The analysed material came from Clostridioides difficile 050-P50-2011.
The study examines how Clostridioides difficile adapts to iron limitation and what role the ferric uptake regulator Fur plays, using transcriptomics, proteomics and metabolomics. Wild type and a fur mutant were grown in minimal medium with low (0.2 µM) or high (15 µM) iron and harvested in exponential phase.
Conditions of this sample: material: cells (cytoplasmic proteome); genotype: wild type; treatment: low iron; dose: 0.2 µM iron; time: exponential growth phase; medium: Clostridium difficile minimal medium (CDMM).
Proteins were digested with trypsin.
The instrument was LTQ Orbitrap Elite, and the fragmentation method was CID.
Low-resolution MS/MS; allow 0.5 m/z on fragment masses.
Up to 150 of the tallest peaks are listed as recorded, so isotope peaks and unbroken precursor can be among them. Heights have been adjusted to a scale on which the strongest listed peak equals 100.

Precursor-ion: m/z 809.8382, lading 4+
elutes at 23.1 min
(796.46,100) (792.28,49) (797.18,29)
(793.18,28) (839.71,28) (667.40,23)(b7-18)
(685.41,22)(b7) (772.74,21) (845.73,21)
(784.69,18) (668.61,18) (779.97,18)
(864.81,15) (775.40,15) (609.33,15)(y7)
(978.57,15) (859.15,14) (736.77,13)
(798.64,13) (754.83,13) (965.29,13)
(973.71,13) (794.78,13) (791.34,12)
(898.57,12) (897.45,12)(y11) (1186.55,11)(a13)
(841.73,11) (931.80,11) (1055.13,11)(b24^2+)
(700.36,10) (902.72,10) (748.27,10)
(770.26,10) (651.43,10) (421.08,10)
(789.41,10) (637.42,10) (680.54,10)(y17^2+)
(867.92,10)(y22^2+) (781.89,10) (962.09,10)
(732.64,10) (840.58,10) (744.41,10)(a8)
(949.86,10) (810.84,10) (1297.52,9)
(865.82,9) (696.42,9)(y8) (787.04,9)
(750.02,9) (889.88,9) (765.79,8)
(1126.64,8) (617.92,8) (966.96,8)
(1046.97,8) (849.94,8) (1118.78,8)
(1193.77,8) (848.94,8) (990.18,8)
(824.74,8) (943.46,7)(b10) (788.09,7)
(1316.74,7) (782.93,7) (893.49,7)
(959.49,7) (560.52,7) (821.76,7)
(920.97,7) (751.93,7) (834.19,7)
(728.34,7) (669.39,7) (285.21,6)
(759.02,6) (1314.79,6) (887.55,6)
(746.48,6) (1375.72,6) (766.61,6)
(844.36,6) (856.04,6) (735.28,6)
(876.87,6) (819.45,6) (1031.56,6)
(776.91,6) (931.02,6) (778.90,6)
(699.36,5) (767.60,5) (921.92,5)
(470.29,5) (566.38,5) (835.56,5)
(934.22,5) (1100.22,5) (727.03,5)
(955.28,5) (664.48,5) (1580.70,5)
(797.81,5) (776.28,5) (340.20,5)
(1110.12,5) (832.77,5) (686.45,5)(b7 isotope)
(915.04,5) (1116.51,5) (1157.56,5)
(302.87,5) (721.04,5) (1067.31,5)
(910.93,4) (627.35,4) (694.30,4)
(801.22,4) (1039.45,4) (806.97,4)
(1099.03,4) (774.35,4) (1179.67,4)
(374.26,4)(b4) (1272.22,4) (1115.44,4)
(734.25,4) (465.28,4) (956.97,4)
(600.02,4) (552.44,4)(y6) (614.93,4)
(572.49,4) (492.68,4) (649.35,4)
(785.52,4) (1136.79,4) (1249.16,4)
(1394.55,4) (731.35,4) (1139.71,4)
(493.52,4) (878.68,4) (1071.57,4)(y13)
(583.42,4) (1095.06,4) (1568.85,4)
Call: GDNSPTISGNSPSSNSSGGSSSSGGSSGGSSGGSSSSK
Estimated probability: 90%
Modifications: none | Formula: C119H194N42O64 | Theoretical neutral mass: 3235.3217 Da | Explained intensity: 12% | Bonds covered: 11 of 37 | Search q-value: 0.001 | Neutral mass: 3235.324 Da | Residues whose order the peaks leave open: G1-S4, P5-I7, S8-N10, S11-S16, S17-S21, S22-G24, G28-S30, G33-K38